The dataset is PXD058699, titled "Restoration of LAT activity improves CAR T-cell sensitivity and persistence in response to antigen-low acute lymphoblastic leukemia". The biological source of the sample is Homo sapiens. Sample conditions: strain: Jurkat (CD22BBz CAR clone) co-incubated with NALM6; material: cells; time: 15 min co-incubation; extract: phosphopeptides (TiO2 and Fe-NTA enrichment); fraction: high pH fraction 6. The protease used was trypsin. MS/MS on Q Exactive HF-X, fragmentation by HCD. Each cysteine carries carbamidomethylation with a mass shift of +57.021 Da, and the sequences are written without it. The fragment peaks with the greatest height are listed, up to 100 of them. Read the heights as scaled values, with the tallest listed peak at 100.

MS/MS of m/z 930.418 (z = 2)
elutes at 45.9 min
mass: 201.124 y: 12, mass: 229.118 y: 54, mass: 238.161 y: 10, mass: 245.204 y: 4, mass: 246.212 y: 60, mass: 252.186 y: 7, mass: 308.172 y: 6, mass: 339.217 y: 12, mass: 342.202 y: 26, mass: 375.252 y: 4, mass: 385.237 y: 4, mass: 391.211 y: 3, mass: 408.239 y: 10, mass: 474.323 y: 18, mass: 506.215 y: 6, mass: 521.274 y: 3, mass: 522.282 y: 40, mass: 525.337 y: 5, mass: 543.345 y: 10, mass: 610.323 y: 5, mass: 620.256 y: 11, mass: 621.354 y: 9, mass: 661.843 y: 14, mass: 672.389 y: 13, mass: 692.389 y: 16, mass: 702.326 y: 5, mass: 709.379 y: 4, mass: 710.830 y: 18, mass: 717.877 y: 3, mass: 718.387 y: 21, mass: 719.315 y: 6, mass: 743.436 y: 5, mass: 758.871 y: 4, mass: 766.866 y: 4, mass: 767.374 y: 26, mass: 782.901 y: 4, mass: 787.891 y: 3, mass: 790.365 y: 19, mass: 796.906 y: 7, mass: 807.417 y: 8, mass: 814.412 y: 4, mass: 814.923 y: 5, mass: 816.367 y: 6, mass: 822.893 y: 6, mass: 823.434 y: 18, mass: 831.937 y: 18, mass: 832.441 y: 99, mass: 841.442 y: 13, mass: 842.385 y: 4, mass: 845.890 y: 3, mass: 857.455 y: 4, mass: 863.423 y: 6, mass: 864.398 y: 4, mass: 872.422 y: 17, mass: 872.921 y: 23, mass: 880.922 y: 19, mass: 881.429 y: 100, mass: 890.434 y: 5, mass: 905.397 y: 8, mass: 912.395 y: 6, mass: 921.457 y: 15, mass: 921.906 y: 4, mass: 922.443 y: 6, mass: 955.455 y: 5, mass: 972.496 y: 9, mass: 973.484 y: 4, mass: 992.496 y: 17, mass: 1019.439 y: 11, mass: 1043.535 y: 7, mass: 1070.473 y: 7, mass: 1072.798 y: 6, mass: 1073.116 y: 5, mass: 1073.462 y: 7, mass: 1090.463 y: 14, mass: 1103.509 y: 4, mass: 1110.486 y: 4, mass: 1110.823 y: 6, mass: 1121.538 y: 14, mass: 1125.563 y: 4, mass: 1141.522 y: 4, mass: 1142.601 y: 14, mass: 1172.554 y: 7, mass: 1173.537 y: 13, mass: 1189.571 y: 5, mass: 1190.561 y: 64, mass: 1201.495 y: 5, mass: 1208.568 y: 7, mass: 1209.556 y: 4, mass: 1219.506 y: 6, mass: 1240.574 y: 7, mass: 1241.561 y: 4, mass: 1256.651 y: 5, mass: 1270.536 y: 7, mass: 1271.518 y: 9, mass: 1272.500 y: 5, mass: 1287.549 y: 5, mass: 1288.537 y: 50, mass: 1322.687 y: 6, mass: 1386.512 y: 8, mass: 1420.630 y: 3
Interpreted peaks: 252.186 y2; 339.217 y3; 506.215 y4; 620.256 y5; 790.365 y7; 905.397 y8; 1019.439 y9; 1090.463 y10; 1219.506 y11; 1386.512 y12; 816.367 y14 2+; 229.118 b2; 342.202 b3; 474.323 b4; 955.455 b8; 1070.473 b9; 1141.522 b10; 1240.574 b11; 408.239 y4-H3PO4; 522.282 y5-H3PO4; 621.354 y6-H3PO4; 692.389 y7-H3PO4; 807.417 y8-H3PO4; 921.457 y9-H3PO4; 992.496 y10-H3PO4; 1073.462 y10-NH3; 1121.538 y11-H3PO4; 1201.495 y11-H2O; 1288.537 y12-H3PO4; 710.830 y13-H3PO4 2+; 767.374 y14-H3PO4 2+; 543.345 b5-H3PO4; 672.389 b6-H3PO4; 743.436 b7-H3PO4; 857.455 b8-H3PO4; 972.496 b9-H3PO4; 1043.535 b10-H3PO4; 1142.601 b11-H3PO4; 1256.651 b12-H3PO4; 201.124 a2; 881.429 precursor-H3PO4 2+; 921.906 precursor-NH3 2+; 246.212 int(LK[+4.0251]); 375.252 int(ELK[+4.0251])
Possible identities:
#1 VELK[+4.0251]S[+79.9663]EANDAVNS[+79.9663]STK[+4.0251] [moderate, 80%]
#2 VELK[+4.0251]S[+79.9663]EANDAVNSS[+79.9663]TK[+4.0251] [very weak, 15%]
Too few site-determining ions to place the modification firmly.
Protein match: Protein CASC3 (CASC3, O15234)
Protein's organism: Homo sapiens
Measured neutral mass: 1858.821 Da